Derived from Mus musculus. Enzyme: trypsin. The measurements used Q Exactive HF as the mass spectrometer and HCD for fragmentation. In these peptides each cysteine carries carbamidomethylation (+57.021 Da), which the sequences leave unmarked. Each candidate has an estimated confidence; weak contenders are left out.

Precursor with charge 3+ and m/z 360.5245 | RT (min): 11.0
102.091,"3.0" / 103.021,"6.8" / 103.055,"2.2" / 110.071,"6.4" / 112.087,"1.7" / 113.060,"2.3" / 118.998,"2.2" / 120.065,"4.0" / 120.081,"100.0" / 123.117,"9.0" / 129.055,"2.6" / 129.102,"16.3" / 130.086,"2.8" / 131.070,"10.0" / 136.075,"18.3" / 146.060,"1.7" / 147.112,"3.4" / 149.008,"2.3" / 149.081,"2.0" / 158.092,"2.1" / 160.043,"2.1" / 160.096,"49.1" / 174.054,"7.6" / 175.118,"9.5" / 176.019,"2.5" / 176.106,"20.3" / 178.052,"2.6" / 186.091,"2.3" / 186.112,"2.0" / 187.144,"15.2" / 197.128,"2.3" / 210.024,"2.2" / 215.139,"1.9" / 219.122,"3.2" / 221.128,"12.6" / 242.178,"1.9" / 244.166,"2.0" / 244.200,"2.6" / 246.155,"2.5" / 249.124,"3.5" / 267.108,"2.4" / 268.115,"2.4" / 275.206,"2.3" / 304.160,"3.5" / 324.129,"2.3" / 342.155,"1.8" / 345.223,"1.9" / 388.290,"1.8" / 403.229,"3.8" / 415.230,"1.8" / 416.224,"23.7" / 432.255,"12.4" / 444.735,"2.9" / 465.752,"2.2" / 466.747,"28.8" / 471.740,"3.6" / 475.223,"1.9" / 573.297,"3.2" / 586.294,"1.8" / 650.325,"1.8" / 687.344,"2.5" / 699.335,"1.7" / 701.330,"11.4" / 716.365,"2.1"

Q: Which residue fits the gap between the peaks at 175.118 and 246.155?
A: Difference 71.037, in line with alanine (A) (residue mass 71.037).

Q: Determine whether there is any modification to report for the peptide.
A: No, none to report.

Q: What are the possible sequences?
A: FTISRDNAR (prob. 0.98)

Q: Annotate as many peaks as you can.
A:
| m/z | ion |
|---|---|
| 112.09 | immonium R-NH3 |
| 120.08 | immonium F |
| 158.09 | y1-NH3 |
| 175.12 | y1 |
| 187.14 | int TI-CO |
| 197.13 | int TI-H2O |
| 215.14 | int TI |
| 221.13 | a2 |
| 246.16 | y2 |
| 249.12 | b2 |
| 416.22 | y7 2+ |
| 466.75 | y8 2+ |
| 475.22 | y4 |
| 701.33 | y6-NH3 |

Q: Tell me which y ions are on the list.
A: y1, y2, y4, y7 and y8.